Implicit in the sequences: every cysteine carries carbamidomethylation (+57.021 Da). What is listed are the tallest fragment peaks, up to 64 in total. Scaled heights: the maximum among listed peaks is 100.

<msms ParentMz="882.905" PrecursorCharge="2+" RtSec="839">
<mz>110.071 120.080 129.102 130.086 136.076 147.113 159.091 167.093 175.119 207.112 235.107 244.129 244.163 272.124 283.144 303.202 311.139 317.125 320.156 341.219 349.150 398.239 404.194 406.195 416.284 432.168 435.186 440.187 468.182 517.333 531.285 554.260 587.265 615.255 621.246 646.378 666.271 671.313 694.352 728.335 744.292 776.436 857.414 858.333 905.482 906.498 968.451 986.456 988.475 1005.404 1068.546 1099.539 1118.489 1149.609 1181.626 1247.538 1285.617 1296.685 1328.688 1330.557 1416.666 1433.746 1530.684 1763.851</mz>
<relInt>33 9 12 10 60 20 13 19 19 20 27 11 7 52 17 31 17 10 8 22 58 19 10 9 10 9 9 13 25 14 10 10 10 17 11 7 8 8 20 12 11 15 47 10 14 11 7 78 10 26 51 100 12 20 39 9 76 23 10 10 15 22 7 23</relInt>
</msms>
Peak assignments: 175.119 -> y1 +R | 531.285 -> y4 +NLE | 694.352 -> y5 +Y | 857.414 -> y6 +Y | 986.456 -> y7 +E | 1099.539 -> y8 +L | 1285.617 -> y9 +W | 1416.666 -> y10 +M | 235.107 -> b2 +YA | 349.150 -> b3 +N | 666.271 -> b5 +MW | 968.451 -> y7-H2O | 1330.557 -> b10-H2O | 207.112 -> a2 | 317.125 -> internal ANM | 406.195 -> internal LEY | 432.168 -> internal NMW | 554.260 -> internal YYNL | 136.076 -> imm Y | 159.091 -> imm W
Putative peptide: YANMWLEYYNLER 99%
Modifications: none
Formula: C82H113N19O23S
Monoisotopic mass: 1763.7977 Da
Share of listed intensity explained: 45%
Bonds covered: 9 of 12
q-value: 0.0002
Precursor neutral mass: 1763.795 Da
Order taken from the database: Y1-A2, N10-E12

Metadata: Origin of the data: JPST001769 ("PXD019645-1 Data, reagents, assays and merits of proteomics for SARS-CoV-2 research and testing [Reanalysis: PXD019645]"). Digestion of the proteins employed trypsin. Recorded on Orbitrap Fusion Lumos.